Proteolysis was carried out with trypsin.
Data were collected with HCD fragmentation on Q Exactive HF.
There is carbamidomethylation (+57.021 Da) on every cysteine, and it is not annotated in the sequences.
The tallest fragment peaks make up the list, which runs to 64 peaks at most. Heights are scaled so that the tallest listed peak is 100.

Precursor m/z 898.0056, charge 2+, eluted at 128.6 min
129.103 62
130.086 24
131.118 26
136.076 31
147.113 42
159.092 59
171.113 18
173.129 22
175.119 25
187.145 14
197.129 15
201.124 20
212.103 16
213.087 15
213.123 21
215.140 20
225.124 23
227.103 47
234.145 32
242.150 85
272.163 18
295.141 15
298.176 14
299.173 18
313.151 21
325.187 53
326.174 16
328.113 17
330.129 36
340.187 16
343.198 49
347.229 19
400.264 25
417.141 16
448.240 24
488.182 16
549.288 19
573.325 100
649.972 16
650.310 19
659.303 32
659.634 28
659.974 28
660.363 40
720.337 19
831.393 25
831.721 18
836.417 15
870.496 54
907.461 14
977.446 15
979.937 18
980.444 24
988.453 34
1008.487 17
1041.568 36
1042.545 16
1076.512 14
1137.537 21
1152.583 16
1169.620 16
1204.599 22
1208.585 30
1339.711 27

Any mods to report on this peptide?
None to report.

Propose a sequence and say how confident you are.
IQTLGLQGNPLSPEISK
Assignment confidence: secure, 99%

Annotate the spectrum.
  129.103 y1-H2O
  130.086 y1-NH3
  147.113 y1
  225.124 b2-NH3
  234.145 y2
  242.150 b2
  272.163 int. TLG
  298.176 int. PLS
  299.173 int. GLQ
  325.187 b3-H2O
  326.174 b3-NH3
  340.187 int. PEI
  343.198 b3
  347.229 y3
  573.325 y5
  660.363 y6
  870.496 y8
  1041.568 y10
  1152.583 y11-NH3
  1169.620 y11
  1339.711 y13

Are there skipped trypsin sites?
Missed cleavages: none.